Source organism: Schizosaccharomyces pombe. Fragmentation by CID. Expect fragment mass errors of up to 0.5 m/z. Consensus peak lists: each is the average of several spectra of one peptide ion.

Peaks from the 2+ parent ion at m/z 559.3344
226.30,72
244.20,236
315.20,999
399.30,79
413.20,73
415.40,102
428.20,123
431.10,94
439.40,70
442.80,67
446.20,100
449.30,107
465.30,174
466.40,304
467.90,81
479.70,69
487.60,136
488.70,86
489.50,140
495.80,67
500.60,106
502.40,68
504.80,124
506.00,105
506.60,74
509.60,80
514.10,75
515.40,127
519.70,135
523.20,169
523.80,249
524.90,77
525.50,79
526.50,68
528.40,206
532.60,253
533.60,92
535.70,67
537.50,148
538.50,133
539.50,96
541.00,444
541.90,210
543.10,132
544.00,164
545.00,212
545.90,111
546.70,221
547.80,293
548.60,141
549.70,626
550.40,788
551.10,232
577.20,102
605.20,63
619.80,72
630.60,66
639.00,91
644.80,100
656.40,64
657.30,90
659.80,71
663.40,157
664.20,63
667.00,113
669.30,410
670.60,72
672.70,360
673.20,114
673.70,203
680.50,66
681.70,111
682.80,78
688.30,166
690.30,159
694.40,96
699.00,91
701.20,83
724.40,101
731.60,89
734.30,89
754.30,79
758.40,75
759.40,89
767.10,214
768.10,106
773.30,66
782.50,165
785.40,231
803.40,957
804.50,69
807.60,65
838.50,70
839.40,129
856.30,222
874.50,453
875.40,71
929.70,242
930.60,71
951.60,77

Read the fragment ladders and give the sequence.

Precursor m/z 559.3344, charge 2+, neutral mass 1116.654 Da.

The y series goes from the C-terminus, and its starting value is water plus a proton (19.018):
y2 244.20: +225.18 = maybe K/Q + P; order not shown
y3 315.20: +71.00 = A
y4 428.20: +113.00 = L/I
y6 669.30: +241.10 = maybe K/Q + L/I; order not shown
y7 782.50: +113.20 = L/I
y8 929.70: +147.20 = F
From the last y ion to the intact peptide (MH+): 187.96 = maybe G + M, or S + T; order not shown

b ladder, starting at 1.007 for a proton, read from the N-terminus:
b? 449.30: +448.29 = an unassigned stretch
b? 577.20: +127.90 = K/Q
b? 690.30: +113.10 = L/I
b? 803.40: +113.10 = L/I
b? 874.50: +71.10 = A
Step from the last b ion to MH+ less water: 225.15 = maybe K/Q + P; order not shown

Combined: [187.96 Da]FL(K/Q)LLA[225.18 Da]. These steps give only the mass of each gap. Mass does not tell L from I, so L stands for either.

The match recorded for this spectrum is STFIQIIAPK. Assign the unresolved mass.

Gap 187.96 -> ST (188.080)
Gap 225.18 -> PK (225.148)
Whole peptide: calculated 1116.654 Da, measured 1116.654.

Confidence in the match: 99%
Peak annotations: 244.20 y2; 315.20 y3; 428.20 y4; 431.10 b4-H2O; 449.30 b4; 550.40 p-H2O++; 577.20 b5; 669.30 y6; 690.30 b6; 782.50 y7; 785.40 b7-H2O; 803.40 b7; 804.50 b7 13C; 874.50 b8; 875.40 b8 13C; 929.70 y8; 930.60 y8 13C